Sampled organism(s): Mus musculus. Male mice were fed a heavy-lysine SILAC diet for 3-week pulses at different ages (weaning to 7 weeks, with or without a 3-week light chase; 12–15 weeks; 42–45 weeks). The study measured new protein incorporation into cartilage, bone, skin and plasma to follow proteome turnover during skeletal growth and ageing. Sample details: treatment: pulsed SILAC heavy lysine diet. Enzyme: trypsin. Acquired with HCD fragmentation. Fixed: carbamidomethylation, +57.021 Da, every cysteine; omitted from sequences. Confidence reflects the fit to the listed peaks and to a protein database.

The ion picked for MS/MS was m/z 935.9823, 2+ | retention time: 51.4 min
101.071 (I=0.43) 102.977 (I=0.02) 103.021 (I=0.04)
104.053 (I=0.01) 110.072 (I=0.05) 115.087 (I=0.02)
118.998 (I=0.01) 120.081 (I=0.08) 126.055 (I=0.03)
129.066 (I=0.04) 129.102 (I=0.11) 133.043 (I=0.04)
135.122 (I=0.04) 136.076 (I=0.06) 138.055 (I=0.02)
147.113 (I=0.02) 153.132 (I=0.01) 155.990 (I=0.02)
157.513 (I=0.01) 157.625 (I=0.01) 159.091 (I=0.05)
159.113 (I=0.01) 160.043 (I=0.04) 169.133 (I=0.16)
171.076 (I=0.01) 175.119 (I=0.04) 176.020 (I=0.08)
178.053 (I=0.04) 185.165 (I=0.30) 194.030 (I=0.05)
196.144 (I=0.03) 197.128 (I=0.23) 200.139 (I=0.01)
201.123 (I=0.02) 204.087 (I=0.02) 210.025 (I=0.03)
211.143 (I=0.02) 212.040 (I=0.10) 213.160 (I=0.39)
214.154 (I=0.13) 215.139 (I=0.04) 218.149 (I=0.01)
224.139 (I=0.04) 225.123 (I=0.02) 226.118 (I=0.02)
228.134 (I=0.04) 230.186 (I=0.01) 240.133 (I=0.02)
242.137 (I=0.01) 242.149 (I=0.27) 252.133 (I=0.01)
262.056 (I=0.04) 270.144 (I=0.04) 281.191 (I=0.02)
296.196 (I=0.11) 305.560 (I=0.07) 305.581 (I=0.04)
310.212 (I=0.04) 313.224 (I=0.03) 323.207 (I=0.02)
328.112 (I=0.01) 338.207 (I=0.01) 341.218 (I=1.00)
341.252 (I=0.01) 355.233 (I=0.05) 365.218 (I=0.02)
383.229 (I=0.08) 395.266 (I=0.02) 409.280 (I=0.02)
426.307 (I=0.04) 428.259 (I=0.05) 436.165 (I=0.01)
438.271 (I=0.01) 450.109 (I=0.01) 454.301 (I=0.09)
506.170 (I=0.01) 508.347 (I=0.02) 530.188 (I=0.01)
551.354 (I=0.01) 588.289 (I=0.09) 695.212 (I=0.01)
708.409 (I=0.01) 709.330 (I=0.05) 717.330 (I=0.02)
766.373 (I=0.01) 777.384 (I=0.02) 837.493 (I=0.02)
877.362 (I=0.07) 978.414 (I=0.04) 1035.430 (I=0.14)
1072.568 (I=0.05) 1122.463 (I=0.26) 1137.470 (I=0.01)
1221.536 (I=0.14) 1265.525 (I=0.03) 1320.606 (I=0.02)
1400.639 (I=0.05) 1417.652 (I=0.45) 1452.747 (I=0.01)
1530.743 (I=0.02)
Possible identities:
1) VLQLPVVSGTCECFQK[+6.0201] [0.99]
Mods: a heavy SILAC label on K16
Formula: C75[13C]6H133N21O25S2
Monoisotopic mass: 1869.9424 Da
Precursor error: +4.1 ppm
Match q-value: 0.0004
Species: Mus musculus
Fragment ions:
b3	341.218
y12	1417.652
imm Q	101.071
b2	213.160
a2	185.165
LQ internal	242.149
y9	1122.463
PV internal	197.128
PV-CO internal	169.133
y10	1221.536
y8	1035.430
LQ-CO internal	214.154
PVV internal	296.196
b4	454.301
y4	588.289
imm F	120.081
PVVS internal	383.229
y6	877.362
LQL internal	355.233
y12^2	709.330
y3	428.259
LPV internal	310.212
imm C(cam)	133.043
a4	426.307
y1-H2O	135.122
y7	978.414
a3	313.224
y11	1320.606
y2	281.191
y13	1530.743
y5	717.330
LP internal	211.143
LPVV internal	409.280
b3-H2O	323.207
CEC internal	450.109
b5	551.354
CFQ internal	436.165
QLPV internal	438.271
y1	153.132